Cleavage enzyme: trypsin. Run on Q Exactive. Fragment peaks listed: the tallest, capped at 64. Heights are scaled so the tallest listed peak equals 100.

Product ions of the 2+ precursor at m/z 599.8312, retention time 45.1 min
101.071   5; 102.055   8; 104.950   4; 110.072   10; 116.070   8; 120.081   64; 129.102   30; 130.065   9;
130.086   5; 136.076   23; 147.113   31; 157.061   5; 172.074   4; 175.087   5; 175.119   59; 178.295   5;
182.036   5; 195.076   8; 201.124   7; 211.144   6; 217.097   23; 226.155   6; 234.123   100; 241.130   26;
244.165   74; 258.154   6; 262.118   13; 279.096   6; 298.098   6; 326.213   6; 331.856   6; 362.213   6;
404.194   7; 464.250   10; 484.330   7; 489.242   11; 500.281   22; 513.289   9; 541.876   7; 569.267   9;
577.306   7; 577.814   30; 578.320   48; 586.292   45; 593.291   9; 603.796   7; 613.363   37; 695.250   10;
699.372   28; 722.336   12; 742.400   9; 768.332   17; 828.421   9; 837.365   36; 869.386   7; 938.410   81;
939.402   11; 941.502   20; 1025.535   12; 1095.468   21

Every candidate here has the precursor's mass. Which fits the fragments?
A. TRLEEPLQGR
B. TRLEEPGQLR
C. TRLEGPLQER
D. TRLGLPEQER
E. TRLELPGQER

E
Matching b and y ions: 6 for A, 6 for B, 6 for C, 4 for D and 9 for E.

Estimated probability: 0.99
Fragment annotation: 101.071 (Q immonium); 102.055 (E immonium); 175.119 (y(1)+); 241.130 (b(2)-NH3+); 258.154 (b(2)+); 489.242 (y(4)+); 500.281 (b(4)+); 569.267 (y(5)-NH3+); 586.292 (y(5)+); 613.363 (b(5)+); 699.372 (y(6)+); 828.421 (y(7)+); 941.502 (y(8)+)
Probably co-isolated: NFTDEEGYPK (2+), giving 147.113 (y(1)+); 244.165 (y(2)+); 262.118 (b(2)+); 464.250 (y(4)+); 593.291 (y(5)+); 722.336 (y(6)+); 837.365 (y(7)+); 938.410 (y(8)+)